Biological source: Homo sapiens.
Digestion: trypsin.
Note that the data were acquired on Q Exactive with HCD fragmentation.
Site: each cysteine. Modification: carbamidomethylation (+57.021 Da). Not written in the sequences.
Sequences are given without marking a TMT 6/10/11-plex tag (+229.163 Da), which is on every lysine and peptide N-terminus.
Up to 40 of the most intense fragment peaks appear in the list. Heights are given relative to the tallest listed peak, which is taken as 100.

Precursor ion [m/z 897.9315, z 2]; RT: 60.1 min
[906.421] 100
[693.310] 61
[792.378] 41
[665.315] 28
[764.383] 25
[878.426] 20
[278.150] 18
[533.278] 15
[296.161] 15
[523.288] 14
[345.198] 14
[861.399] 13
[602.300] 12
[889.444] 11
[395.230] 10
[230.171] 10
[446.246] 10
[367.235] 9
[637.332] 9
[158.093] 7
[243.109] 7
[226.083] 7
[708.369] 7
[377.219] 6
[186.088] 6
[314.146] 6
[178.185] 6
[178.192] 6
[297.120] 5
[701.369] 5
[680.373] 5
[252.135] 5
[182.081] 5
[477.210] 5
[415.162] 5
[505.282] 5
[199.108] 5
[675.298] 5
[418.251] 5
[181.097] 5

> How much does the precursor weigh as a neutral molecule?
Mass (neutral) 1793.848 Da, computed as (m/z − 1.00728) × 2.

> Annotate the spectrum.
158.093: internal-NA-CO | 181.097: internal-PT-H2O | 182.081: y1 | 186.088: internal-NA | 199.108: internal-PT | 230.171: tag ion | 243.109: internal-QN | 278.150: internal-PPT-H2O | 296.161: internal-PPT | 314.146: internal-QNA | 345.198: b1 | 395.230: internal-PPTV | 418.251: a2 | 446.246: b2 | 477.210: y4-H2O | 505.282: a3 | 523.288: internal-PPTVQ | 533.278: b3 | 637.332: internal-PPTVQN | 665.315: a4 | 675.298: b4-H2O | 693.310: b4 | 764.383: a5 | 792.378: b5 | 878.426: a6 | 889.444: y8 | 906.421: b6

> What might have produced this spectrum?
1. DTSCVNPPTVQNAY, 99%

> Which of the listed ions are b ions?
b1, b2, b3, b4, b5 and b6.

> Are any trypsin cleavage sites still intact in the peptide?
There are none.